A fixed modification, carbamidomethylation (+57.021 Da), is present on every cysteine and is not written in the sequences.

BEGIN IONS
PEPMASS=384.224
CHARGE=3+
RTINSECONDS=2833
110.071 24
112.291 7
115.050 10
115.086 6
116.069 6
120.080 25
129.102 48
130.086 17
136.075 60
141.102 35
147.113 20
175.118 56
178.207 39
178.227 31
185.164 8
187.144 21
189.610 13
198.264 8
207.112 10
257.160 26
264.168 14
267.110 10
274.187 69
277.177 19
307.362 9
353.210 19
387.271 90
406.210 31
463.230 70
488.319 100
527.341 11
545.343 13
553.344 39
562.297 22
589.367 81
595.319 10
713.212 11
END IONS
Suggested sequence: K[GG]YGVTTIVR - medium; K[GG]YGVTTLVR - very low
Ion assignments for the leading candidate: 175.118: y1, 274.187: y2, 387.271: y3, 488.319: y4, 589.367: y5, 406.210: b2, 463.230: b3, 562.297: b4, 257.160: y2-NH3, 136.075: Imm-Y

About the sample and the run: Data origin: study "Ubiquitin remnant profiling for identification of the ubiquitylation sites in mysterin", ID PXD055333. Sample origin: Homo sapiens. Sample details: strain: HEK293T; material: cells; genotype: mysterin ATPase mutant (K2426A/K2775A) overexpression; extract: K-ε-GG ubiquitin remnant peptide enrichment. Enzyme: trypsin. Spectra were recorded on Orbitrap Fusion Lumos using HCD fragmentation.